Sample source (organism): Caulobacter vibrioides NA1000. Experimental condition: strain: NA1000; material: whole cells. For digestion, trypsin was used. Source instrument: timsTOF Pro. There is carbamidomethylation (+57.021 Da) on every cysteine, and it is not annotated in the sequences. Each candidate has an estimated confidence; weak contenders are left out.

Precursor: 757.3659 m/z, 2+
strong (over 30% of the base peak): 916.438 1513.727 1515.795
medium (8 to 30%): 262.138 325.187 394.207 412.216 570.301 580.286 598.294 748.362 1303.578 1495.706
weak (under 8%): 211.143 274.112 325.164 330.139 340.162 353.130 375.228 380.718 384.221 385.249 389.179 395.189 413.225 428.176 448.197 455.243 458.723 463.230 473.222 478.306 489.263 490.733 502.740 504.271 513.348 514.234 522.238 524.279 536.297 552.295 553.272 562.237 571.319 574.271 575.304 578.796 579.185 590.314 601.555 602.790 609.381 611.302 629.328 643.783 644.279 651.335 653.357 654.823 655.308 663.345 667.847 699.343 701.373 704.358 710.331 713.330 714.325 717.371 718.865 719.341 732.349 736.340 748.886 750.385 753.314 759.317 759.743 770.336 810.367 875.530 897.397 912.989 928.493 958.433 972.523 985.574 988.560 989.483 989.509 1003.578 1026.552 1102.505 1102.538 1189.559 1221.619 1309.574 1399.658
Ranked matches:
* PLNSWPDNTNLDK: 99%
Formula: C66H100N18O23
Monoisotopic mass: 1512.7209 Da
Error: -2.4 ppm
Protein match: Catalase-peroxidase (katG, O31066)
Location: 119-131
Organism: Caulobacter vibrioides
Observed mass: 1512.717 Da
Peptide ends: one end was not made by the enzyme
Order taken from the database: P1-L2, P6-D7, D12-K13
Peak identities: 211.14 (b2), 262.14 (y2), 325.19 (b3), 330.14 (internal-NTN), 375.23 (y3), 384.22 (a4), 394.21 (b4-H2O), 395.19 (b4-NH3), 412.22 (b4), 428.18 (internal-PDNT), 458.72 (y8 2+), 489.26 (y4), 570.30 (a5), 580.29 (b5-H2O), 590.31 (y5), 598.29 (b5), 643.78 (y11-NH3 2+), 704.36 (y6), 748.36 (prec-H2O 2+), 810.37 (b7), 916.44 (y8), 1102.51 (y9), 1189.56 (y10), 1303.58 (y11), 1399.66 (y12-NH3), 1513.73 (prec)